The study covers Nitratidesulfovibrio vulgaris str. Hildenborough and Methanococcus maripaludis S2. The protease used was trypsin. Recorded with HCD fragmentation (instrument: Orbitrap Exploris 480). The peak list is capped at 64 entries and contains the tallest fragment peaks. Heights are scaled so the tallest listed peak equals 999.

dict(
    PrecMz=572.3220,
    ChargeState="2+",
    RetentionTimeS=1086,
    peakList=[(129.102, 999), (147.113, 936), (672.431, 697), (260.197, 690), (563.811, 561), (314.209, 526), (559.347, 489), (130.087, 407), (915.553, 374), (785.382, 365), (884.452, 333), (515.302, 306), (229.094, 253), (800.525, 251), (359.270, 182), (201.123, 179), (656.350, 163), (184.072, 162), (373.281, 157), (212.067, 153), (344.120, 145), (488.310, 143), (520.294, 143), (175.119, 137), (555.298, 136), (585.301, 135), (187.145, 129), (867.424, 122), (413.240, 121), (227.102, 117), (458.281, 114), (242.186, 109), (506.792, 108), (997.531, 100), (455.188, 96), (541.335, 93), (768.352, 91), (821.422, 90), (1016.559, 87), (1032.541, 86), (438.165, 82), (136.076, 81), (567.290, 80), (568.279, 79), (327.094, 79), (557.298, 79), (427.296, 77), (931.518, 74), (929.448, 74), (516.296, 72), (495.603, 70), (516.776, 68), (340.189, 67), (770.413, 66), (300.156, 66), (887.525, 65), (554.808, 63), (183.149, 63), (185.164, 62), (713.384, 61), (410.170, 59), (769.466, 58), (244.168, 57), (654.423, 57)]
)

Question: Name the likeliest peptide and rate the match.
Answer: NNDKLAEVLK
P(correct): 99%

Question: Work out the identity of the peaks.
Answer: 129.102: y1-18, 130.087: y1-17, 147.113: y1, 212.067: b2-17, 229.094: b2, 242.186: y2-18, 260.197: y2, 300.156: int. AEV, 327.094: b3-17, 344.120: b3, 359.270: y3, 413.240: int. LAEV, 455.188: b4-17, 458.281: y8^2, 488.310: y4, 506.792: y9-17^2, 515.302: y9^2, 541.335: y5-18, 559.347: y5, 563.811: prec-17^2, 567.290: b5-18, 568.279: b5-17, 585.301: b5, 654.423: y6-18, 672.431: y6, 768.352: b7-17, 785.382: b7, 800.525: y7, 867.424: b8-17, 884.452: b8, 915.553: y8, 997.531: b9

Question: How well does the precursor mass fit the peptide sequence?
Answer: The m/z should be 572.3220 in theory, so the error is -0.1 ppm.

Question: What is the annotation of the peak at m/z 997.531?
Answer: m/z 997.531 is assigned as b9, that is, the first 9 residues (NNDKLAEVL), charge 1+.